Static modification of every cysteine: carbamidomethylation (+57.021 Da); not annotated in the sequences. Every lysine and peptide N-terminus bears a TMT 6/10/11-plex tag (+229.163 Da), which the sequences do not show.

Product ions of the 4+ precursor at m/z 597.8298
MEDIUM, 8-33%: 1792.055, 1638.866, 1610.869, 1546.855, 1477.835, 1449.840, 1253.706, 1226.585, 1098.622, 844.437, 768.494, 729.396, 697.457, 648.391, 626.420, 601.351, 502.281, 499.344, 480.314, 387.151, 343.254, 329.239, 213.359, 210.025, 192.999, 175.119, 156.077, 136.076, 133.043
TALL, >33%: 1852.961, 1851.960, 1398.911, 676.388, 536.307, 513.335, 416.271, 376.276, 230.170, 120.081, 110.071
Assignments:
110.071  immonium H
120.081  immonium F
136.076  immonium Y
230.170  intact tag
329.239  b1
376.276  y1
387.151  internal PSSD
416.271  b2
513.335  y2
626.420  y3
648.391  a4
676.388  b4
697.457  y4
768.494  y5
1253.706  y10
Match: VSPYPTFNPSSDVAALHK
Certainty: 0.99
Mods: only the fixed ones
Molecular formula: C104[13C]8H172N24[15N]2O31
Mass error: +0.4 ppm
Share of listed intensity explained: 49%
Peptide ends: one end was not made by the enzyme
Residues the ladder does not order: P3-Y4, P5-N8, P9-V13

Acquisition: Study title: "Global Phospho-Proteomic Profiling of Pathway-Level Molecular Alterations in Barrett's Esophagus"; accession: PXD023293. In terms of species, the sample is from Homo sapiens. Sample details: material: esophageal biopsy; multiplexed: Barrett's esophagus, paired adjacent normal and non-Barrett's control biopsies. Proteolytic enzyme: trypsin. Source instrument: Q Exactive HF-X. Multiply charged fragments may be listed at their singly charged m/z, since the data were charge-deconvoluted.